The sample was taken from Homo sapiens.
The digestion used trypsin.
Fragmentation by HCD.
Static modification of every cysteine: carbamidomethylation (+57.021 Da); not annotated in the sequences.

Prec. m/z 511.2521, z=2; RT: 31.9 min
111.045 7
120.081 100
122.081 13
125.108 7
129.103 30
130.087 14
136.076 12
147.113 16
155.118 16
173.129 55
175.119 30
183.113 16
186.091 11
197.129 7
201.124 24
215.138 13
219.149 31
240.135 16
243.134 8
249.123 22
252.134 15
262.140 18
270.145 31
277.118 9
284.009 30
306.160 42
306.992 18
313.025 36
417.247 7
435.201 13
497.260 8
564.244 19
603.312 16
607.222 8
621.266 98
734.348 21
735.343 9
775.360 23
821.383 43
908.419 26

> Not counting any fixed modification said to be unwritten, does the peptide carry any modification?
Negative.

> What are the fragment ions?
175.119 is y1 +R, 306.160 is y2 +M, 435.201 is y3 +E, 564.244 is y4 +E, 621.266 is y5 +G, 734.348 is y6 +L, 821.383 is y7 +S, 908.419 is y8 +S, 201.124 is b2 +LS, 183.113 is b2-H2O, 270.145 is b3-H2O, 173.129 is a2

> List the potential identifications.
LSSLGEEMR
How sure: almost certain

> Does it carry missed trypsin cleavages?
Zero missed sites.

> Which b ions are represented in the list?
b2.

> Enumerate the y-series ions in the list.
y1, y2, y3, y4, y5, y6, y7 and y8.